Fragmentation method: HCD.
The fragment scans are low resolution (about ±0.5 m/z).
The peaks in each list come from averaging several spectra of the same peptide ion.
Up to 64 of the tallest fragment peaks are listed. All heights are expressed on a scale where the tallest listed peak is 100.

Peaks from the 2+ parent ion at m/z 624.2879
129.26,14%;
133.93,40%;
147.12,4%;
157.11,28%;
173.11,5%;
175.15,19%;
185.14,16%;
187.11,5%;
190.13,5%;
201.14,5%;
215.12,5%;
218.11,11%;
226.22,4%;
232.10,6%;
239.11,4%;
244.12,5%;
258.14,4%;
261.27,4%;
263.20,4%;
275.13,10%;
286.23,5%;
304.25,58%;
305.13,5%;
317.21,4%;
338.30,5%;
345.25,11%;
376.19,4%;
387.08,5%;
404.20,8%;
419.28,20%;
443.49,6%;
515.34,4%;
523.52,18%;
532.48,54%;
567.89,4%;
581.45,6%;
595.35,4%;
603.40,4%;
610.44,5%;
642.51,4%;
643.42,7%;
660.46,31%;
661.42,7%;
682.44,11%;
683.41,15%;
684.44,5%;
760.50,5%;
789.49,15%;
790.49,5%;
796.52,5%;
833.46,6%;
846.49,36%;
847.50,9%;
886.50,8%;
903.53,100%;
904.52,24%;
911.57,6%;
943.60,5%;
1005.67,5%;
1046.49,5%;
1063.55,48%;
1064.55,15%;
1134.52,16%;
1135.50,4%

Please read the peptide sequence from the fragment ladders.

The neutral mass is 1246.561 Da for the 2+ precursor at m/z 624.2879.

y-ion ladder, read starting at the C-terminus, from H2O plus a proton (19.018):
y1 175.15: +156.13 = R
y2 304.25: +129.10 = E
y3 419.28: +115.03 = D
y5 660.46: +241.18 = a gap that may be K/Q + L/I (this step gives no order)
y6 789.49: +129.03 = E
y7 846.49: +57.00 = G
y8 903.53: +57.04 = G
y ion 1063.55: +160.02 = a gap that may be C + G (this step gives no order)
y ion 1134.52: +70.97 = A
Remaining mass between the last y ion and MH+: 113.05 = L/I

For the b series, read from the N-terminus and start from a proton (1.007):
b2 185.14: +184.13 = a gap that may be A + L/I, or P + S (this step gives no order)
b ion 345.25: +160.11 = a gap that may be C + G (this step gives no order)

Together the steps give LA[160.11 Da]GGE[241.18 Da]DER, with each open stretch written as its mass. I and L are not distinguished.

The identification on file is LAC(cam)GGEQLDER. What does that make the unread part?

160.11 Da is C(cam), whose residues add up to 160.031.
241.18 Da is QL, whose residues add up to 241.143.
The whole peptide comes to 1246.561 Da, against 1246.561 measured.

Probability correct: 99%
Interpreted peaks:
903.53: y8
304.25: y2
532.48: y4 or y9²⁺
1063.55: y9
846.49: y7
660.46: y5
157.11: y1-H2O or a2
904.52: y8 iso1
419.28: y3
175.15: y1
523.52: y9-H2O²⁺
1134.52: y10
185.14: b2
1064.55: y9 iso1
789.49: y6
345.25: b3
847.50: y7 iso1
886.50: y8-NH3
643.42: y5-NH3
661.42: y5 iso1
1046.49: y9-NH3
790.49: y6 iso1
286.23: y2-H2O
515.34: y4-NH3
1135.50: y10 iso1
317.21: a3
567.89: y10²⁺